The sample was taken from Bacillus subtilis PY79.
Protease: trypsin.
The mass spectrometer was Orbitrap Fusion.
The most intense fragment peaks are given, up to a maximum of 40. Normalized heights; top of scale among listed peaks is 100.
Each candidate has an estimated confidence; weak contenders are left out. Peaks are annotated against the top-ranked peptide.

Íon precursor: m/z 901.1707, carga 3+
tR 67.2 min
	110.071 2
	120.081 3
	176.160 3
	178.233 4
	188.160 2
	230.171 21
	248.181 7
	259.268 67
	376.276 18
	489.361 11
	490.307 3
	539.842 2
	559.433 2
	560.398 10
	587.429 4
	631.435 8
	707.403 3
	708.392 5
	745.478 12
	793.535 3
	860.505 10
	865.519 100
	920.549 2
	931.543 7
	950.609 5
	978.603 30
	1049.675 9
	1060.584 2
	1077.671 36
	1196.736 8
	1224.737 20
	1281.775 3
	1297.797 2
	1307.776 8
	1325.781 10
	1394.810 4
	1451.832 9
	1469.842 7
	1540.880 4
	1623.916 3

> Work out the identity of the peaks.
b3 865.519, b5 1077.671, b4 978.603, whole tag 230.171, b6 1224.737, y1 376.276, y5 745.478, y2 489.361, y6 860.505, b7 1325.781, y3 560.398, a5 1049.675, b9-H2O 1451.832, b7-H2O 1307.776, y4 631.435, b9 1469.842, y7 931.543, a4 950.609, b8-H2O 1394.810, b10 1540.880, b1 587.429, immonium F 120.081, b11-H2O 1623.916, y8 1060.584, a7 1297.797, a1 559.433

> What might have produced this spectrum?
1. (+229.16)-K(+229.16)YDIVFTSGATEAN(+0.98)NAALK(+229.16) (0.98)

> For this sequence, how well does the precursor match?
The theoretical m/z is 901.1720, which gives an error of -1.5 ppm.

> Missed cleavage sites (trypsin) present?
The number of missed sites is 1: after K1.

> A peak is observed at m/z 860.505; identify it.
mz=860.505; ion=y6; description=the last 6 residues (NNAALK), charge 1+